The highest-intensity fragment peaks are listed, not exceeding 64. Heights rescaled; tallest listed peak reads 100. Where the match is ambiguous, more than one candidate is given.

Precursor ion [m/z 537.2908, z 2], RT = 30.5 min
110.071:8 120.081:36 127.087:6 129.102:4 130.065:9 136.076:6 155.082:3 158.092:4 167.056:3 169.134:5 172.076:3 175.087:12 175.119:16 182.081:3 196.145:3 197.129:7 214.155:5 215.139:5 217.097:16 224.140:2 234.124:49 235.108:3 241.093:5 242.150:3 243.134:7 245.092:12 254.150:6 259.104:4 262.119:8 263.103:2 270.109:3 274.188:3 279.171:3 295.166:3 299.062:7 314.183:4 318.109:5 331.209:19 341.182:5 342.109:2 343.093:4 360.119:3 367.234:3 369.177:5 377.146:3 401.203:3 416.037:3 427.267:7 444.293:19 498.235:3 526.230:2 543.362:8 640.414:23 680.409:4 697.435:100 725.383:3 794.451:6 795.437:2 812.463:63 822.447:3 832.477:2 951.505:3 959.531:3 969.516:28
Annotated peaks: 120.081 is Imm-F; 127.087 is GP-CO internal; 155.082 is GP internal; 158.092 is y(1)-NH3; 169.134 is PV-CO internal; 175.119 is y(1); 197.129 is PV internal; 234.124 is a(2); 235.108 is FD-CO internal; 245.092 is b(2)-NH3; 254.150 is GPV internal; 262.119 is b(2); 263.103 is FD internal; 270.109 is DGP internal; 274.188 is y(2); 314.183 is y(3)-NH3; 331.209 is y(3); 360.119 is b(3)-NH3; 367.234 is GPVI internal; 369.177 is DGPV internal; 377.146 is b(3); 427.267 is y(4)-NH3; 444.293 is y(4); 543.362 is y(5); 640.414 is y(6); 680.409 is y(7)-NH3; 697.435 is y(7); 794.451 is y(8)-H2O; 795.437 is y(8)-NH3; 812.463 is y(8); 959.531 is y(9)
Match: NFDGPVIGVR
Conf.: firm, 99%
Formula: C48H76N14O14
Intensity explained: 71%
Bond coverage: 9 of 9
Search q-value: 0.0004
Source protein: Transgelin (O3P69_001276, A0AAW0USA0)
Species: Scylla paramamosain
Neutral mass: 1072.567 Da

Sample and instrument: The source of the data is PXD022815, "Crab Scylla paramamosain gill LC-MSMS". Sample organism: Scylla paramamosain. Proteolysis: trypsin. Spectra were recorded on Orbitrap Fusion Lumos using HCD fragmentation.